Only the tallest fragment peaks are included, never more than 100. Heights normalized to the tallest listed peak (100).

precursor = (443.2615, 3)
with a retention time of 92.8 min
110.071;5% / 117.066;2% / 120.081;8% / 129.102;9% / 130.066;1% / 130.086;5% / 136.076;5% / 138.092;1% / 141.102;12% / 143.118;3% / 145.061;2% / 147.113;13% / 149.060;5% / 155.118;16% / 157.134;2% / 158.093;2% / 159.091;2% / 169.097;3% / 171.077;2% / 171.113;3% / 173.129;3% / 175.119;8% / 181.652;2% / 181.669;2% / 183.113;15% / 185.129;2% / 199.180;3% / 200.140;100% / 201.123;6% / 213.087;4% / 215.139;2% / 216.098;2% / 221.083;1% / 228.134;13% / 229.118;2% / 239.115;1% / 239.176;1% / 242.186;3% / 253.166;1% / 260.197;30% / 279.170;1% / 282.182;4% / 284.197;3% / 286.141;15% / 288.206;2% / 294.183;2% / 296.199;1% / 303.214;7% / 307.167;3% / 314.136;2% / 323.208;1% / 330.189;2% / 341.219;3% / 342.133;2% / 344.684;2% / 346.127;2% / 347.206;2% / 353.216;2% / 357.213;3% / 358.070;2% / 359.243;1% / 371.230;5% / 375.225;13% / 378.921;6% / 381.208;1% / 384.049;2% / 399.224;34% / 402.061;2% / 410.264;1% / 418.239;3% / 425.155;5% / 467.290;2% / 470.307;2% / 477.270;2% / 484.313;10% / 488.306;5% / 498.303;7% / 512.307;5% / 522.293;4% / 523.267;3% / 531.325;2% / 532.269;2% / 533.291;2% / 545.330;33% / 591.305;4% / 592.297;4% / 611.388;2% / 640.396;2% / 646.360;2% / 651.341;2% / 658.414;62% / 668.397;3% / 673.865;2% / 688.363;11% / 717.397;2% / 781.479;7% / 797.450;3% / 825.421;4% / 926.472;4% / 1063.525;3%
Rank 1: LRVEIADIDKR
Confidence in the match: good, 90%
Alternative assignments: none
Modified residues: none
Mass error: +0.5 ppm
Matched intensity: 12%
Backbone bonds with an ion: 7 of 10
Species: Mycobacterium tuberculosis
Precursor neutral mass: 1326.763 Da
Fragment ions: 158.093 y1-17; 175.119 y1; 253.166 b2-17; 303.214 y2; 399.224 b7^2; 418.239 y3; 470.307 a4; 498.303 b4; 531.325 y4; 611.388 b5; 646.360 y5; 717.397 y6; 797.450 b7
Probable co-eluting peptide: SGALPALVHTHPSETVR (4+), giving 145.061 b2; 216.098 b3; 688.363 y6; 825.421 y7; 926.472 y8; 1063.525 y9

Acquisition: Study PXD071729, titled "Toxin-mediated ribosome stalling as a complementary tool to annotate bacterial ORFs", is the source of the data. Sample organism: Mycobacterium tuberculosis H37Rv. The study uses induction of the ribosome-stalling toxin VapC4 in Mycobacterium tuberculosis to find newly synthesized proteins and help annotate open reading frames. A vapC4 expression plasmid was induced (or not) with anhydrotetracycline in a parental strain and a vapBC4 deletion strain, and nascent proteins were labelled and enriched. Proteins were subjected to digestion with trypsin. Note that the instrument was Orbitrap Eclipse.